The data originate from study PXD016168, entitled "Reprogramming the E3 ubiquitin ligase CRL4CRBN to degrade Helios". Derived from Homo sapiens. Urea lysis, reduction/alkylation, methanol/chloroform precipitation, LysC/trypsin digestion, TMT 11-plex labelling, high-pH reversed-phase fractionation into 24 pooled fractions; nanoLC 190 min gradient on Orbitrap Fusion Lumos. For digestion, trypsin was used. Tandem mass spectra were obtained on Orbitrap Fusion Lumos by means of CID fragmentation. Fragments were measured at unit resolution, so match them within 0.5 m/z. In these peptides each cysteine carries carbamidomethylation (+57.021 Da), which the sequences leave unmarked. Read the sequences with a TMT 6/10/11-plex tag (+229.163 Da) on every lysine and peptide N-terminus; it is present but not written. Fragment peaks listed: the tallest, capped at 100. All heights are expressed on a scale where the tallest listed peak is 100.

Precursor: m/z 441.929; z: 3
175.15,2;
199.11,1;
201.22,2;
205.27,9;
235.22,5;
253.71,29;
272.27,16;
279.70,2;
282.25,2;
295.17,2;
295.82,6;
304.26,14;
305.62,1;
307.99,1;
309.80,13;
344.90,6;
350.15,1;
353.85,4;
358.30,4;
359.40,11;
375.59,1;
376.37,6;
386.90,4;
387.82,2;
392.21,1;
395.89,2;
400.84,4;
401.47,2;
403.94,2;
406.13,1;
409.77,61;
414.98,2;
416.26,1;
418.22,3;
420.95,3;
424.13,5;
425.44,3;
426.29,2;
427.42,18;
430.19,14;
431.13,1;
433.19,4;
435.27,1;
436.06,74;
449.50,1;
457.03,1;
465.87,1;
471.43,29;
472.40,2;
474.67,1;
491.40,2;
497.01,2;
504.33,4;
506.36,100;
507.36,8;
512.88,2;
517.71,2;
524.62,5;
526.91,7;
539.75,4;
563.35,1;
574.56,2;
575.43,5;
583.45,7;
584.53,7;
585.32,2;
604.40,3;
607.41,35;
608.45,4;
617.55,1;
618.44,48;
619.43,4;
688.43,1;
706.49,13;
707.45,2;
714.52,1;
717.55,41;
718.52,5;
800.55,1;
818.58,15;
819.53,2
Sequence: QLFVTPHPR - almost certain
Modified residues: only the fixed ones
Elemental formula: C59[13C]4H99N16[15N]O14
Theoretical neutral mass: 1322.7662 Da
Intensity explained: 80%
Backbone bonds with an ion: 8 of 8
Protein's organism: Homo sapiens
Observed mass: 1322.765 Da
Residues the ladder does not order: none
Explained peaks: 175.15 -> y1, 205.27 -> y3²⁺, 253.71 -> y4²⁺, 272.27 -> y2, 304.26 -> y5²⁺, 309.80 -> b3²⁺, 353.85 -> y6²⁺, 358.30 -> b1, 359.40 -> b4²⁺, 400.84 -> b5-H2O²⁺, 409.77 -> b5²⁺, 427.42 -> y7²⁺, 436.06 -> parent-H2O³⁺, 471.43 -> b2, 472.40 -> b2+i, 506.36 -> y4, 507.36 -> y4+i, 526.91 -> b7²⁺, 575.43 -> b8²⁺, 607.41 -> y5, 608.45 -> y5+i, 618.44 -> b3, 619.43 -> b3+i, 706.49 -> y6, 707.45 -> y6+i, 717.55 -> b4, 718.52 -> b4+i, 818.58 -> b5, 819.53 -> b5+i